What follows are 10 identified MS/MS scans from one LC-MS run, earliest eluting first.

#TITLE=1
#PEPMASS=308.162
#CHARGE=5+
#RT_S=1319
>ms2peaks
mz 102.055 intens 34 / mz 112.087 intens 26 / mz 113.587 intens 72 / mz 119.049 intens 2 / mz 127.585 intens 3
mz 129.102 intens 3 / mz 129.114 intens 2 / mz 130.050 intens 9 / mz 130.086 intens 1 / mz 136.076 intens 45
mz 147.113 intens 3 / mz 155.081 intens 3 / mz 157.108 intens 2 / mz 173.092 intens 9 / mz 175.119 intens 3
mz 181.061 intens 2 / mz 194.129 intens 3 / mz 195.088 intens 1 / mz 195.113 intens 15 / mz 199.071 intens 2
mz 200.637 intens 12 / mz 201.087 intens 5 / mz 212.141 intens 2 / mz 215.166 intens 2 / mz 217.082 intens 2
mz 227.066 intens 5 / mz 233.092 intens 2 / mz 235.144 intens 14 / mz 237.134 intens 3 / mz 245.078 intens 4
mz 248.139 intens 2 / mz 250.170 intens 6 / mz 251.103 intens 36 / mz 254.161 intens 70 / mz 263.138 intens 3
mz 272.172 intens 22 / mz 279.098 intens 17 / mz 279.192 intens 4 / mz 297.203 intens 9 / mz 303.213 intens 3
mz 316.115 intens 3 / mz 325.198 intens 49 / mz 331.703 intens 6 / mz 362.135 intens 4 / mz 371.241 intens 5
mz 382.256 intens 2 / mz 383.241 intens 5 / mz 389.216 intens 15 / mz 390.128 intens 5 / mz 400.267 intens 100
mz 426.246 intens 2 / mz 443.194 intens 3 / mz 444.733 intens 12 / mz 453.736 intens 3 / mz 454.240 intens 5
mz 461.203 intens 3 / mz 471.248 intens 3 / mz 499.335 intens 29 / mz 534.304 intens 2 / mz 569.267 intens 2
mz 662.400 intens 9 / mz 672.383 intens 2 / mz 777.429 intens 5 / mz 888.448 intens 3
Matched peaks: y(1) = 147.113 | y(2) = 303.213 | y(3) = 400.267 | y(3)^2 = 200.637 | b(2) = 195.088 | b(9)^2 = 569.267 | y(1)-H2O = 129.102 | y(1)-NH3 = 130.086 | y(3)-H2O = 382.256 | y(3)-NH3 = 383.241 | imm(R-NH3) = 112.087 | imm(R) = 129.114 | imm(Y) = 136.076
Proposed sequence: GHQQLYWSHPRK
Match confidence: 0.90
Runners-up: none
Elemental formula: C70H101N23O17; Explained intensity: 28%; Cleavages seen: 4 of 11
Further peaks fit a co-eluting peptide: RPAEDYVPRK (4+, m/z 308.42): b(2) = 254.161 | b(3) = 325.198 | b(4) = 454.240 | y(4) = 499.335 | y(5) = 662.400 | y(6) = 777.429

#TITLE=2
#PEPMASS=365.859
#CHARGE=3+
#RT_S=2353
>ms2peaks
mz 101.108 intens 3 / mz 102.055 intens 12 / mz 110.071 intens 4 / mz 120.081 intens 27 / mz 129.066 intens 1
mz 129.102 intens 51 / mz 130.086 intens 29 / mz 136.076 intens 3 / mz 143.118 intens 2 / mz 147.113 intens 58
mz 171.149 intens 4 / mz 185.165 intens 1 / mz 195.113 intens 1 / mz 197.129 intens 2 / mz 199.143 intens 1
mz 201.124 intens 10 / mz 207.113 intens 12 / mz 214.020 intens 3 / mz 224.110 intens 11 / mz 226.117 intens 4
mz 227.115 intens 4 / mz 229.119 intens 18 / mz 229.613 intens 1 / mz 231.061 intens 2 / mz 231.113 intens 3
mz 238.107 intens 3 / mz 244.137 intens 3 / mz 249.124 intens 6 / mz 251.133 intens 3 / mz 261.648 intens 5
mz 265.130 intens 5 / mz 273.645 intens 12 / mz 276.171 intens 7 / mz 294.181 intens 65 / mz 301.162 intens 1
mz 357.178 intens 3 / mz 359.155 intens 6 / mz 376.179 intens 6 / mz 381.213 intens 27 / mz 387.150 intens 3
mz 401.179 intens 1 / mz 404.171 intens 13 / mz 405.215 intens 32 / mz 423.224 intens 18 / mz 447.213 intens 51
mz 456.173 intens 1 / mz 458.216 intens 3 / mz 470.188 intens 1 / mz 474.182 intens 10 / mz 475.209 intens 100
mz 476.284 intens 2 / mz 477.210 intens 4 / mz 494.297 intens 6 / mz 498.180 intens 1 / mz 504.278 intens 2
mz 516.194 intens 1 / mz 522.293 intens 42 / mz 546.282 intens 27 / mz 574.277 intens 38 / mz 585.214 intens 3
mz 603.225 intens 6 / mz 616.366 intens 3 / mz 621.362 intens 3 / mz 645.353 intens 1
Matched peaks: y(1) = 147.113 | y(2) = 294.181 | y(3) = 423.224 | y(4) = 522.293 | y(4)^2 = 261.648 | y(5) = 621.362 | b(3) = 301.162 | b(4) = 404.171 | b(5) = 475.209 | b(5)^2 = 238.107 | b(6) = 574.277 | y(1)-H2O = 129.102 | y(1)-NH3 = 130.086 | y(2)-H2O = 276.171 | y(3)-H2O = 405.215 | y(4)-H2O = 504.278 | b(2)-NH3 = 227.115 | a(4) = 376.179 | a(5) = 447.213 | a(6) = 546.282 | VV-CO internal = 171.149 | VV internal = 199.143 | VE-CO internal = 201.124 | VE internal = 229.119 | imm(K) = 101.108 | imm(E) = 102.055 | imm(F) = 120.081
Proposed sequence: SRGCAVVEFK
Match confidence: 0.99
Runners-up: none
Elemental formula: C47H78N14O14S; Explained intensity: 79%; Cleavages seen: 7 of 9

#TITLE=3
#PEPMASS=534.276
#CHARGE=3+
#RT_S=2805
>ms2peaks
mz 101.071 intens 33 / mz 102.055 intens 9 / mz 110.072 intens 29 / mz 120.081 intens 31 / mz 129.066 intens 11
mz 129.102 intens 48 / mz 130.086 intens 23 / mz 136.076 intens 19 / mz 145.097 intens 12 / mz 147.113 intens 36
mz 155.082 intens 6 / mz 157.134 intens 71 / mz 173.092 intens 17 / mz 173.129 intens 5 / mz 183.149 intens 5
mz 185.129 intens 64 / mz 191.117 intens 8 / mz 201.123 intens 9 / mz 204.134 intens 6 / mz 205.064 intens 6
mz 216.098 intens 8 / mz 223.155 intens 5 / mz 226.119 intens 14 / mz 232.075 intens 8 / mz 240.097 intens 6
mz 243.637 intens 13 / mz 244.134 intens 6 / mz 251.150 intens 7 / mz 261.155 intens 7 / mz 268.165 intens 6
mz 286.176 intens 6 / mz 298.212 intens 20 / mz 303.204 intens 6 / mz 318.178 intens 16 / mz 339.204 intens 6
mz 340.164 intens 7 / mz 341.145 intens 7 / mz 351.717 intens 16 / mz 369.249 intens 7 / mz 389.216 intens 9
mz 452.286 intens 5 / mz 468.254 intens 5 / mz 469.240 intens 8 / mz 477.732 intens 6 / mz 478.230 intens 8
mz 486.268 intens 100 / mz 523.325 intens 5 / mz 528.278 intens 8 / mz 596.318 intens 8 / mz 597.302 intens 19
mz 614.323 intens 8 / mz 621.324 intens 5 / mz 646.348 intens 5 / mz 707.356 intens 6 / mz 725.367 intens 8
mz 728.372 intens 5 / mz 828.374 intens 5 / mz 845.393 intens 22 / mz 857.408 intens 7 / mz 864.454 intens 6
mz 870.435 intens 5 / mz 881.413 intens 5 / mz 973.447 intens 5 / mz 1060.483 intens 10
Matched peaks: y(1) = 147.113 | y(2) = 261.155 | y(3) = 318.178 | y(4) = 389.216 | y(5) = 486.268 | y(5)^2 = 243.637 | y(6) = 614.323 | y(8) = 845.393 | y(9) = 973.447 | y(10) = 1060.483 | b(2) = 185.129 | b(3) = 298.212 | b(4) = 369.249 | y(1)-H2O = 129.102 | y(1)-NH3 = 130.086 | y(5)-NH3 = 469.240 | y(6)-NH3 = 597.302 | y(8)-NH3 = 828.374 | b(5)-H2O = 452.286 | b(6)-H2O = 523.325 | a(2) = 157.134 | prec-H2O^3 = 528.278 | AG internal = 129.066 | AT-CO internal = 145.097 | AT-H2O internal = 155.082 | AT internal = 173.092 | SQ internal = 216.098 | QP internal = 226.119 | QC internal = 232.075 | LAT-H2O internal = 268.165 | LAT internal = 286.176 | PAGN internal = 340.164 | imm(Q) = 101.071
Proposed sequence: ALLATASQCQQPAGNK
Match confidence: 0.99
Runners-up: none
Elemental formula: C66H113N21O23S; Explained intensity: 71%; Cleavages seen: 12 of 15

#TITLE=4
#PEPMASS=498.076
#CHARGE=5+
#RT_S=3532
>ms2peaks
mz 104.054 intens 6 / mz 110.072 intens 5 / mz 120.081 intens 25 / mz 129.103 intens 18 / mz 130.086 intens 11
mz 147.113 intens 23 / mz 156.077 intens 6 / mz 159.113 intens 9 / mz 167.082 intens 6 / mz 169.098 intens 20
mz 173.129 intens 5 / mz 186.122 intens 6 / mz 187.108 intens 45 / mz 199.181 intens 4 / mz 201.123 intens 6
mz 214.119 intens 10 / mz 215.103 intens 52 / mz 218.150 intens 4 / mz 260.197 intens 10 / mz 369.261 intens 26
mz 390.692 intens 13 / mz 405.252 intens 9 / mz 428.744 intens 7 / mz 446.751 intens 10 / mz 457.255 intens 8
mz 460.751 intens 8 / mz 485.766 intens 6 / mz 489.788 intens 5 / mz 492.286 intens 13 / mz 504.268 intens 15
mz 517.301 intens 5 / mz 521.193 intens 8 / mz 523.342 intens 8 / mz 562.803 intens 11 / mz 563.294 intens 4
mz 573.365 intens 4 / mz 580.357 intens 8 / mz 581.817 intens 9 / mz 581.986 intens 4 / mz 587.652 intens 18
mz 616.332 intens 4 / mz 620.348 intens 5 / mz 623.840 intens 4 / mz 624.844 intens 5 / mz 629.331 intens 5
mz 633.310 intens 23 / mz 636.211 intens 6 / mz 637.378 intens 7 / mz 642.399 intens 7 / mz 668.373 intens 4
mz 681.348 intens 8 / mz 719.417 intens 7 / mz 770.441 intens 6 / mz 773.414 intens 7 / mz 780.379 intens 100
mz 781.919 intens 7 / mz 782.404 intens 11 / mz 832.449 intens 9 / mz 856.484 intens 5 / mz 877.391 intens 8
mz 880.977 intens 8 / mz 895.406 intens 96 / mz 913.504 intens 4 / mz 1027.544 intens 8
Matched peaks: y(1) = 147.113 | y(5) = 642.399 | y(11)^2 = 668.373 | y(13)^2 = 781.919 | y(14)^2 = 832.449 | y(15)^2 = 880.977 | y(15)^3 = 587.652 | b(2) = 201.123 | b(16)^3 = 581.986 | y(1)-H2O = 129.103 | y(1)-NH3 = 130.086 | y(13)-NH3^2 = 773.414 | a(2) = 173.129 | imm(H) = 110.072
Proposed sequence: ISVVNVNPTNIRPHSDTPEIRK
Match confidence: 0.90
Runners-up: none
Elemental formula: C107H180N34O34; Explained intensity: 16%; Cleavages seen: 8 of 21
Further peaks fit a co-eluting peptide: VDFEDEIK (2+, m/z 497.74): b(2) = 215.103 | y(2) = 260.197 | y(4) = 504.268 | y(5) = 633.310 | y(6) = 780.379 | y(7) = 895.406

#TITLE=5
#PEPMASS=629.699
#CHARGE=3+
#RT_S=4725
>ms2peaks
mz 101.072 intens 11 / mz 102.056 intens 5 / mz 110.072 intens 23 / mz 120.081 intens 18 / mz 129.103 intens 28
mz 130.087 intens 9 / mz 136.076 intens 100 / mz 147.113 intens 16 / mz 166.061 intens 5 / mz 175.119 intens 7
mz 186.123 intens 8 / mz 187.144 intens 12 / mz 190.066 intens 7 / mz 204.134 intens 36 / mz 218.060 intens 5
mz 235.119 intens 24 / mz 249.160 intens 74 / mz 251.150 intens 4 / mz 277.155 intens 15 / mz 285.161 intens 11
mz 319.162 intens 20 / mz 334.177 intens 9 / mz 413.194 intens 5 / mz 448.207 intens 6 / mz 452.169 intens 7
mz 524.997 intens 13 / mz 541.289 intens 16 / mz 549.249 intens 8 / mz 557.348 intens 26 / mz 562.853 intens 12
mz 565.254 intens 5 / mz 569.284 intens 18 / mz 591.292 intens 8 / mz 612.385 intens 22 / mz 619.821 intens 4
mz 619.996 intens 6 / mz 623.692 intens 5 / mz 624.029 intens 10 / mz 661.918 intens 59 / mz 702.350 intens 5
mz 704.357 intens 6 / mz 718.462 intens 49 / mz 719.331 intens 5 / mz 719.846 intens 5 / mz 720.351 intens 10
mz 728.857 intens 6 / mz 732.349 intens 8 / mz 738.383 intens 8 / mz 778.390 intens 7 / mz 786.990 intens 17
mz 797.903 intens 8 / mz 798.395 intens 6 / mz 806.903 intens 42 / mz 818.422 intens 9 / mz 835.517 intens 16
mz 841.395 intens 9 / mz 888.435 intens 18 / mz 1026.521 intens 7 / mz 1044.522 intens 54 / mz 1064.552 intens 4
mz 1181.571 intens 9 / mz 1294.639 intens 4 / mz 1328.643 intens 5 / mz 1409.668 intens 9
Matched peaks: y(1) = 175.119 | y(11)^2 = 562.853 | y(12)^2 = 612.385 | y(13)^2 = 661.918 | y(14)^2 = 718.462 | y(15)^2 = 786.990 | y(15)^3 = 524.997 | y(16)^2 = 835.517 | y(16)^3 = 557.348 | b(2) = 218.060 | b(4) = 452.169 | b(5) = 565.254 | a(2) = 190.066 | prec-H2O^3 = 623.692 | prec-NH3^3 = 624.029 | imm(H) = 110.072
Proposed sequence: NCPHIVVGTPGRILALAR
Match confidence: 0.90
Runners-up: none
Elemental formula: C83H143N27O21S; Explained intensity: 28%; Cleavages seen: 7 of 17

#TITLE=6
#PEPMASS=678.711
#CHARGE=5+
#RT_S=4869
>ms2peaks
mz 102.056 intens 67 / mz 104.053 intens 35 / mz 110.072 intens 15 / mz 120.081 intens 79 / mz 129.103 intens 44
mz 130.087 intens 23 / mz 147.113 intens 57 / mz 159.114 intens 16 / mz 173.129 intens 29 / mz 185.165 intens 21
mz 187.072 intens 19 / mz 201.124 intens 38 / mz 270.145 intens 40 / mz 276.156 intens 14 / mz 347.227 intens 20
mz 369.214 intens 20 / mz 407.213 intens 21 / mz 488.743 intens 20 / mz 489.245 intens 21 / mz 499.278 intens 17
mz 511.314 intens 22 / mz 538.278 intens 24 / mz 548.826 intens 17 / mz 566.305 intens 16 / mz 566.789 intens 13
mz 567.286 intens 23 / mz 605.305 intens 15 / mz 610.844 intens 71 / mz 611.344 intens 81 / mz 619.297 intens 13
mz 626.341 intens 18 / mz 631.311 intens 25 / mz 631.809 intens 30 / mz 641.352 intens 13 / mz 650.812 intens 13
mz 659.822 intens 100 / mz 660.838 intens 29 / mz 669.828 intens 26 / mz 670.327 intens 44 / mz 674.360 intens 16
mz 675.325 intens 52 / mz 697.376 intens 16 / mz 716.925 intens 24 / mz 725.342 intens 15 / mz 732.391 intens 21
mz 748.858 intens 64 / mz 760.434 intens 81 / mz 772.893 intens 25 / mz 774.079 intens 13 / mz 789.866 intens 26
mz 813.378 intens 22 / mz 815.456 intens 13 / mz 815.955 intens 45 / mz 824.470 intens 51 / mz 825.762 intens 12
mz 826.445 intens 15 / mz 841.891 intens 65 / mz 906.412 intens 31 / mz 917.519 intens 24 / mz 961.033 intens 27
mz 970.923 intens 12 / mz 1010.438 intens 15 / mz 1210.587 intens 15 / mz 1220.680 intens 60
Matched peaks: y(1) = 147.113 | y(2) = 276.156 | y(10)^2 = 567.286 | y(11)^2 = 631.809 | y(12)^2 = 675.325 | y(13)^2 = 748.858 | y(14)^2 = 813.378 | y(15)^2 = 841.891 | b(5) = 611.344 | b(6)^2 = 407.213 | b(7)^2 = 488.743 | b(8)^2 = 538.278 | b(9)^2 = 566.789 | b(10)^2 = 631.311 | b(11)^2 = 659.822 | b(12)^2 = 725.342 | b(13)^2 = 789.866 | y(1)-H2O = 129.103 | y(1)-NH3 = 130.087 | b(11)-H2O^2 = 650.812 | GE internal = 187.072 | imm(E) = 102.056 | imm(M) = 104.053 | imm(H) = 110.072 | imm(F) = 120.081 | b(7)^2 M+1 = 489.245
Proposed sequence: RAFVHW(ox)YVGEGMEEGEFSEAREDMAALEK
Match confidence: 0.99
Runners-up: none
Elemental formula: C148H217N39O49S2; Explained intensity: 49%; Cleavages seen: 17 of 28

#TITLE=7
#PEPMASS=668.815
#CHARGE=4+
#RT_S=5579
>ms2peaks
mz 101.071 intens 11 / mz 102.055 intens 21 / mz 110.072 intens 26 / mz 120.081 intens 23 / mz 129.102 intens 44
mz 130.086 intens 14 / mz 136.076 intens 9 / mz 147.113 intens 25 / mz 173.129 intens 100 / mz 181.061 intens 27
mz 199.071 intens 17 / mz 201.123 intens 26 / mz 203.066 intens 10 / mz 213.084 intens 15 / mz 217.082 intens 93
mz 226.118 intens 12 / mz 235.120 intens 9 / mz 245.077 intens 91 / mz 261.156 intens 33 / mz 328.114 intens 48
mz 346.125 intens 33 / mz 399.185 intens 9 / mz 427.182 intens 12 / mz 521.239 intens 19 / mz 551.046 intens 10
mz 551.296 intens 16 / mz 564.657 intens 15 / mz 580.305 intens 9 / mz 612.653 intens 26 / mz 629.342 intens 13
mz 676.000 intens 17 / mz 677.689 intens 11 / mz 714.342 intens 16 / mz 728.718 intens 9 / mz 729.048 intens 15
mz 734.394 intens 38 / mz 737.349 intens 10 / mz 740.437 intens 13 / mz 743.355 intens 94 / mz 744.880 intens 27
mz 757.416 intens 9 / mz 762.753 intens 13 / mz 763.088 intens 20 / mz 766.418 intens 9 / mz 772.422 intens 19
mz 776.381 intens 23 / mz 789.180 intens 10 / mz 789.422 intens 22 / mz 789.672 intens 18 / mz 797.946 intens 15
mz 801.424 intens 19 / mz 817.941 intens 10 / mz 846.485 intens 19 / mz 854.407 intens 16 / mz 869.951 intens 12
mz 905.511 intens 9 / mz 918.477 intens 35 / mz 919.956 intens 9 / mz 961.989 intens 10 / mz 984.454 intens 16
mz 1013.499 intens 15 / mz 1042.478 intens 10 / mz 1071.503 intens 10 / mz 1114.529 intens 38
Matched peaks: y(1) = 147.113 | y(2) = 261.156 | y(4) = 521.239 | y(13)^2 = 744.880 | y(14)^2 = 801.424 | y(15)^2 = 869.951 | y(15)^3 = 580.305 | y(16)^2 = 918.477 | y(16)^3 = 612.653 | y(17)^2 = 961.989 | y(18)^2 = 1013.499 | y(18)^3 = 676.000 | y(19)^3 = 714.342 | y(20)^2 = 1114.529 | y(20)^3 = 743.355 | y(21)^3 = 776.381 | b(2) = 245.077 | b(3) = 346.125 | y(1)-H2O = 129.102 | y(1)-NH3 = 130.086 | b(3)-H2O = 328.114 | b(4)-H2O = 427.182 | a(2) = 217.082 | TV-CO internal = 173.129 | TV internal = 201.123 | SD internal = 203.066 | PH internal = 235.120 | imm(E) = 102.055 | imm(H) = 110.072
Proposed sequence: DETVSDCSPHIANIGRLVEDMENK
Match confidence: 0.99
Runners-up: none
Elemental formula: C109H178N32O42S2; Explained intensity: 65%; Cleavages seen: 13 of 23

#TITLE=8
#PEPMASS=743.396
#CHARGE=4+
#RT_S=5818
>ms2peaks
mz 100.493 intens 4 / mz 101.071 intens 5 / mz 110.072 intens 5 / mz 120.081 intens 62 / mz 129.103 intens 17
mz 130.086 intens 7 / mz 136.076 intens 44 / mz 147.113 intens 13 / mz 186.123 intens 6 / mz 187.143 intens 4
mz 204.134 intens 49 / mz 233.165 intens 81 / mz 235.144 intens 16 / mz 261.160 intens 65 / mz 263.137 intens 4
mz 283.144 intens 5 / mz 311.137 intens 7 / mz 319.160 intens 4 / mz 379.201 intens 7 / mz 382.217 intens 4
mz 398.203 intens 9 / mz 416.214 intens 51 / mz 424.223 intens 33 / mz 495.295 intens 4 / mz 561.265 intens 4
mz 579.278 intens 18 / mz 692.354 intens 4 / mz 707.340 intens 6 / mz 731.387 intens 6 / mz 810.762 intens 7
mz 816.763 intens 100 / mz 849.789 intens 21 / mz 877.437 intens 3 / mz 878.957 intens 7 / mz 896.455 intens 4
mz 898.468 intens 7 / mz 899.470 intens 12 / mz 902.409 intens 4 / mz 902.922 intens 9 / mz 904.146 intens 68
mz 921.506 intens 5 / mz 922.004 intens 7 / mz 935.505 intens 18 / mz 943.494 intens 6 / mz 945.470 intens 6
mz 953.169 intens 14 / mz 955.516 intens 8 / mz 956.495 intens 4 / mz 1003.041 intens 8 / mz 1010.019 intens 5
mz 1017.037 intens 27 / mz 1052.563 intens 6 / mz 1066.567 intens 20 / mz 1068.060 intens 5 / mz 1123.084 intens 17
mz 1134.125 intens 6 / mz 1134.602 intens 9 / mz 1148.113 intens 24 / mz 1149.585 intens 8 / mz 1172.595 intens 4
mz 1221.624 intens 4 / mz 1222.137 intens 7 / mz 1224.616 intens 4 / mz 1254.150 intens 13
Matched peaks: y(1) = 147.113 | y(2) = 204.134 | y(3) = 319.160 | y(4) = 416.214 | y(5) = 579.278 | y(6) = 692.354 | y(13)^2 = 731.387 | y(21)^3 = 816.763 | y(22)^3 = 849.789 | y(23)^3 = 904.146 | y(24)^3 = 953.169 | b(2) = 261.160 | b(3) = 424.223 | y(1)-H2O = 129.103 | y(1)-NH3 = 130.086 | y(2)-H2O = 186.123 | y(4)-H2O = 398.203 | y(5)-H2O = 561.265 | y(10)-H2O = 1172.595 | a(2) = 233.165 | YV-CO internal = 235.144 | YV internal = 263.137 | FY-CO internal = 283.144 | FY internal = 311.137 | PQR internal = 382.217 | imm(Q) = 101.071 | imm(F) = 120.081 | imm(Y) = 136.076
Proposed sequence: LFYVPQRPYMTLGTLRDQVIYPDGK
Match confidence: 0.90
Runners-up: none
Elemental formula: C138H212N34O37S; Explained intensity: 71%; Cleavages seen: 11 of 24

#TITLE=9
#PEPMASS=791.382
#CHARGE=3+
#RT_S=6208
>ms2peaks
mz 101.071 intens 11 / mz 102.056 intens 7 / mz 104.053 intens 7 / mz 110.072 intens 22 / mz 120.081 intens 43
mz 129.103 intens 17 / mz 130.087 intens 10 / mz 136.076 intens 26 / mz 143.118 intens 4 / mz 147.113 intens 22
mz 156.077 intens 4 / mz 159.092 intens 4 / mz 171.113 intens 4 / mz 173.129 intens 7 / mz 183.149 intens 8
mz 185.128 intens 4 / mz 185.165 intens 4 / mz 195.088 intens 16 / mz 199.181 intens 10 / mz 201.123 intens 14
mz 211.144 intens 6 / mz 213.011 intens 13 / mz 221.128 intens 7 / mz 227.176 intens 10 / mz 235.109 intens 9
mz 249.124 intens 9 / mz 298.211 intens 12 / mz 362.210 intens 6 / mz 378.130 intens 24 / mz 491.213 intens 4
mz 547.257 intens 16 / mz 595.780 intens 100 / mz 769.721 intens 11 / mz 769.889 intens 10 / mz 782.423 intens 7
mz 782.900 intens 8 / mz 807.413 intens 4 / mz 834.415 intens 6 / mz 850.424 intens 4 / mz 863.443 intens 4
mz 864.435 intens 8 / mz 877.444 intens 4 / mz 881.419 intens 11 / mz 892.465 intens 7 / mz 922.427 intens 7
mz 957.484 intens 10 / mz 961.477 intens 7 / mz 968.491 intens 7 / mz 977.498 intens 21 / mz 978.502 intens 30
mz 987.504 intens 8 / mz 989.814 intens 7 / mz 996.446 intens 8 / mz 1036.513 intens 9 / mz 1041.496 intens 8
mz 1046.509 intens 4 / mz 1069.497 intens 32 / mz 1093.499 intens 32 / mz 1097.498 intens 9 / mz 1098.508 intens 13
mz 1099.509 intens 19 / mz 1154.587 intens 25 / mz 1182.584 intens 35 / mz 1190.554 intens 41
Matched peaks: y(7) = 881.419 | y(8) = 996.446 | y(9) = 1093.499 | y(9)^2 = 547.257 | y(10) = 1190.554 | y(10)^2 = 595.780 | b(8) = 922.427 | b(9) = 1069.497 | b(10) = 1182.584 | b(19)^2 = 1099.509 | y(18)-H2O^2 = 1046.509 | a(2) = 235.109 | a(9) = 1041.496 | a(10) = 1154.587 | SI-CO internal = 173.129 | IP-CO internal = 183.149 | SI internal = 201.123 | IP internal = 211.144 | imm(E) = 102.056 | imm(M) = 104.053 | imm(F) = 120.081
Proposed sequence: FDSERSISFIPPDGEFELMR
Match confidence: 0.90
Runners-up: none
Elemental formula: C106H158N26O34S; Explained intensity: 50%; Cleavages seen: 7 of 19

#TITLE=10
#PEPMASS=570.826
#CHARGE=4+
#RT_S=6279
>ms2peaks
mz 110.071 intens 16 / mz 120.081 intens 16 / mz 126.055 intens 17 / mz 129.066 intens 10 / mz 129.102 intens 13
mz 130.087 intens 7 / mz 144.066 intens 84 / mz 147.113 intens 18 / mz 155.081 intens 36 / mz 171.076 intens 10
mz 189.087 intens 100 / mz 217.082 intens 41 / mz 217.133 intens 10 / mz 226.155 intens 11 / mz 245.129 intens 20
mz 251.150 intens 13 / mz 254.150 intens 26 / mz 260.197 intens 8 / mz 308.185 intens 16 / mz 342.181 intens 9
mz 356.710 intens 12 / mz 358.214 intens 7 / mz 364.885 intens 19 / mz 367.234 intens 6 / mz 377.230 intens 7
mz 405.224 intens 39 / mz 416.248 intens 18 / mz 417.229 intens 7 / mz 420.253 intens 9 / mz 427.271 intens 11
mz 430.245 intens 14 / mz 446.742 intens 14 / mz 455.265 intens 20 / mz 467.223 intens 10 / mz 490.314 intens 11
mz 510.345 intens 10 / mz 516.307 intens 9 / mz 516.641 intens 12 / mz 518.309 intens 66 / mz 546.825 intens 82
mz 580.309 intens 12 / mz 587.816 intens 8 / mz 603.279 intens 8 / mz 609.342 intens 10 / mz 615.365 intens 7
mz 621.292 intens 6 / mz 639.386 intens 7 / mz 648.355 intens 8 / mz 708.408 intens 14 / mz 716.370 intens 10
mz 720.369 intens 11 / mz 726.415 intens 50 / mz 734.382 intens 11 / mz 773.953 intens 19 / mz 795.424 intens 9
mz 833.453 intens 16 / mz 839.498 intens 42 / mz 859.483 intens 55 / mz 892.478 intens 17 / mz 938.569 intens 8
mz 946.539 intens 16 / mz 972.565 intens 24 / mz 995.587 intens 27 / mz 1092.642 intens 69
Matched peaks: y(1) = 147.113 | y(2) = 260.197 | y(4) = 510.345 | y(5) = 639.386 | y(6) = 726.415 | y(7) = 839.498 | y(7)^2 = 420.253 | y(8) = 938.569 | y(9) = 995.587 | y(10) = 1092.642 | y(10)^2 = 546.825 | y(10)^3 = 364.885 | y(14)^2 = 773.953 | y(14)^3 = 516.307 | b(2) = 217.082 | b(7) = 734.382 | y(1)-H2O = 129.102 | y(1)-NH3 = 130.087 | y(6)-H2O = 708.408 | b(7)-H2O = 716.370 | a(2) = 189.087 | PG internal = 155.081 | PF-CO internal = 217.133 | PF internal = 245.129 | HI internal = 251.150 | PGV internal = 254.150 | PPF internal = 342.181 | PFI internal = 358.214 | IPGV internal = 367.234 | PAVH internal = 405.224 | IPPF internal = 455.265 | ISEH internal = 467.223 | PAVHI internal = 518.309 | PPFIPG internal = 609.342 | PAVHIP internal = 615.365 | imm(H) = 110.071 | imm(F) = 120.081 | y(14)^3 M+1 = 516.641
Proposed sequence: DTPAVHIPPFIPGVISEHLIK
Match confidence: 0.99
Runners-up: none
Elemental formula: C108H170N26O28; Explained intensity: 67%; Cleavages seen: 11 of 20

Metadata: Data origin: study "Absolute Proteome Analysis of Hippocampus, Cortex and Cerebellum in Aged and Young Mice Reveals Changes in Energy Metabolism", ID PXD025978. Sample source (organism): Mus musculus. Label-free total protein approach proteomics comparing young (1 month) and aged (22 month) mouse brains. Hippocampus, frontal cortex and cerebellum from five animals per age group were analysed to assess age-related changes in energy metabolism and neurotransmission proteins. Sample conditions: strain: C57BL/10J; extract: SDS lysate, MED FASP LysC and trypsin digest. Protease: trypsin. The instrument was Q Exactive HF, and the fragmentation method was HCD.